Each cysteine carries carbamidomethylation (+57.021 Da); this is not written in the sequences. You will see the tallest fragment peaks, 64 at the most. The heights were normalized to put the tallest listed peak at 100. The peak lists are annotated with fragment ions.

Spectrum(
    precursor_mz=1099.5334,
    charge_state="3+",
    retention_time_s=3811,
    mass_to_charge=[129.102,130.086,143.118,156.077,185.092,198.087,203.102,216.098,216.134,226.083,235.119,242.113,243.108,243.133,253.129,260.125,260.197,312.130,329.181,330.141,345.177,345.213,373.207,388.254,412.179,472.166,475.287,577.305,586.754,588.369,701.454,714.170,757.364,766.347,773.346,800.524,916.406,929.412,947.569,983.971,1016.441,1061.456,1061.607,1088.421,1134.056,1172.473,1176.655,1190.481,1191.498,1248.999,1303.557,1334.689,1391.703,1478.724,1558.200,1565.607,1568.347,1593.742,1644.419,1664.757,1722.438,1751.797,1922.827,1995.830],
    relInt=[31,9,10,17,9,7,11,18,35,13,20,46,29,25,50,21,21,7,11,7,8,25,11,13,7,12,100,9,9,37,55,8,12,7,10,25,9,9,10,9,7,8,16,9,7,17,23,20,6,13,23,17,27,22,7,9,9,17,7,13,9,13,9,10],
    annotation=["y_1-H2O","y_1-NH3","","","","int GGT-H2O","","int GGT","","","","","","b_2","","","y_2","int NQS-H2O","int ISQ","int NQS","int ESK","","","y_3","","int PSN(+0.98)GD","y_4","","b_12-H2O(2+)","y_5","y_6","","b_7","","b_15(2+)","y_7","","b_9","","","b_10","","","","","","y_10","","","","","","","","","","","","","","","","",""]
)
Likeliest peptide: LESKPSN(+0.98)GDSSSINQSADSGGTDNFVLISQLK [fairly high]
PTMs: deamidation on N7
Mass error: +2.8 ppm
Share of listed intensity explained: 41%
Protein: Protein FAM76B (FAM76B, Q5HYJ3)
Protein positions: 222-253
Precursor neutral mass: 3295.578 Da
Stretches of unproven order: L1-E2, S3-N7, G8-D9, S11-Q15, S16-T22, D23-F25, L31-K32

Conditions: Sample origin: Homo sapiens. Sample conditions: clinical group: histologically normal; time: adult; material: CD8+ T cells; extract: basic reversed-phase peptide fractionation; method: basic reversed-phase fractionation, LTQ Orbitrap Elite; fraction: 14. The proteins underwent trypsin digestion. The method of fragmentation was HCD.